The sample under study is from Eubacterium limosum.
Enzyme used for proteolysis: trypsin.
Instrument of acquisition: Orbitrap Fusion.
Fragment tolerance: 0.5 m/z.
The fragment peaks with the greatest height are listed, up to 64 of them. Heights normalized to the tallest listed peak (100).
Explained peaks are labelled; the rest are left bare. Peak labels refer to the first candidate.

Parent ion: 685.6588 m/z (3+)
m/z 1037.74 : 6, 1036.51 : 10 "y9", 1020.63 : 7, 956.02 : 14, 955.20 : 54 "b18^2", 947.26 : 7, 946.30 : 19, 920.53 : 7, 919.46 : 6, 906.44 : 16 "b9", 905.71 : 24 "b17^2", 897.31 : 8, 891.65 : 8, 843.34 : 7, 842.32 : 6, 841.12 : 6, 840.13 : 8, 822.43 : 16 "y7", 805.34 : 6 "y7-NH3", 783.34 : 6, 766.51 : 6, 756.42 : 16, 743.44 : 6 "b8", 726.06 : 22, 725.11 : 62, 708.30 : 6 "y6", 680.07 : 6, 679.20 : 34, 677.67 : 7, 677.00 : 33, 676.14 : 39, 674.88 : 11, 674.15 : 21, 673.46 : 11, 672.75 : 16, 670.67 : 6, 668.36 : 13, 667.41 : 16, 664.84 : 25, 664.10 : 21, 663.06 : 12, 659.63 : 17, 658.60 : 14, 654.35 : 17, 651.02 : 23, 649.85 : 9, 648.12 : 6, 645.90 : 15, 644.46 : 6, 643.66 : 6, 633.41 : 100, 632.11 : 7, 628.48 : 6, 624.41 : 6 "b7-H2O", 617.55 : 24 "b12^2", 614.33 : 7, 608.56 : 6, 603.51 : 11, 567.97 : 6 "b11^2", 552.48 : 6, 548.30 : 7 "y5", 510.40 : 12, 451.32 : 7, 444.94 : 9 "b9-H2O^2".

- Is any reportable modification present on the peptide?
  Yes, this peptide has carbamidomethylation on C14.

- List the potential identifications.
  KQADAGATYIDVNC(cam)GNMVK
Estimated confidence: 0.99

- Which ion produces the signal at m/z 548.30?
  That's y5 at m/z 548.30, in other words the last 5 residues (GNMVK), charge 1+.